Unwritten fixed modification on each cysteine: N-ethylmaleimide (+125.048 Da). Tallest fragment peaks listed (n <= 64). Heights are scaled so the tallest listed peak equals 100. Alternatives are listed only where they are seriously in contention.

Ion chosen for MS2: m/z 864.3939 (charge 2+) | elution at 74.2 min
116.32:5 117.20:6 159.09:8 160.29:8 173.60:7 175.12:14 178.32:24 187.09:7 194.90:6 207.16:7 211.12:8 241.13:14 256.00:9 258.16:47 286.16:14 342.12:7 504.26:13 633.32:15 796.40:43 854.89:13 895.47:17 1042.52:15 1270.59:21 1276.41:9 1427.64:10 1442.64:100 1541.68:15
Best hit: WVGDCFVYTTAANR
Reliability: 99%
Other possibilities: none close
Monoisotopic mass: 1726.7773 Da
Precursor mass error: -2.4 ppm
Share of listed intensity explained: 67%
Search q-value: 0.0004
Measured neutral mass: 1726.773 Da
Annotated peaks: 159.09 = immonium W; 175.12 = y(1); 258.16 = a(2); 286.16 = b(2); 633.32 = y(6); 796.40 = y(7); 895.47 = y(8); 1042.52 = y(9); 1270.59 = y(10); 1442.64 = y(12); 1541.68 = y(13)

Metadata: The study covers Yarrowia lipolytica and Rhodotorula toruloides. Sample details: strain: IFO0880; material: cells; method: label-free data-dependent acquisition, Orbitrap Fusion Lumos. Enzyme: trypsin. The technique used to fragment the peptides was HCD.